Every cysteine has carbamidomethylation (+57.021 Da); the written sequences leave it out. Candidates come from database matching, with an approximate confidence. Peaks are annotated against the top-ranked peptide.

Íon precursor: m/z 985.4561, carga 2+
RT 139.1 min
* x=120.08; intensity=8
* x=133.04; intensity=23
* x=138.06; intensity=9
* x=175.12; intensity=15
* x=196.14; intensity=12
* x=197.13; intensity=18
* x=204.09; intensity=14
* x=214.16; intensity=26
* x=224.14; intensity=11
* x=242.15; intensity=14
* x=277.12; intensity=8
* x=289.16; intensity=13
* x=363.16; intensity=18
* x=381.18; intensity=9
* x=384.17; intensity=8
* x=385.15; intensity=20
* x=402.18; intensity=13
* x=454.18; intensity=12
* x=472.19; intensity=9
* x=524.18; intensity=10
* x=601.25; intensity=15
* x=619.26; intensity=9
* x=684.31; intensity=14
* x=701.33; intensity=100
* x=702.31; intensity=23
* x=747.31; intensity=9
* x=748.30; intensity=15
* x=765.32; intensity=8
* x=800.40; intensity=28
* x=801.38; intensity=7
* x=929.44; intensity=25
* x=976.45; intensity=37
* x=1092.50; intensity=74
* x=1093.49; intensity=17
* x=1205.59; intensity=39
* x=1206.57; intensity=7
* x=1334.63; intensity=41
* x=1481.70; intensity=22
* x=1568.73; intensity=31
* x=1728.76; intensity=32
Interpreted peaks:
175.12 → y1
289.16 → y2
701.33 → y5
800.40 → y6
929.44 → y7
1092.50 → y8
1205.59 → y9
1334.63 → y10
1481.70 → y11
1568.73 → y12
1728.76 → y13
242.15 → b2
402.18 → b3
765.32 → b6
684.31 → y5-NH3
224.14 → b2-H2O
384.17 → b3-H2O
385.15 → b3-NH3
472.19 → b4-NH3
619.26 → b5-NH3
747.31 → b6-H2O
748.30 → b6-NH3
214.16 → a2
976.45 → parent-H2O++
197.13 → internal-VP
524.18 → internal-CSFE
120.08 → imm F
133.04 → imm C(cam)
Peptide matches:
1) QLCSFEIYEVPWENR [99%]
Modified residues: only the fixed ones
Formula: C89H128N22O27S
Calculated mass: 1968.9040 Da
Precursor error: -3.2 ppm
Cleavages seen: 11 of 14
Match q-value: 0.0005
Organism: Homo sapiens
Residues the ladder does not order: Q1-L2, P11-E13

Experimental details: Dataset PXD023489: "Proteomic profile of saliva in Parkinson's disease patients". Sample source (organism): Homo sapiens. Conditions of this sample: material: saliva. Digest: trypsin. Acquisition was done on Q Exactive.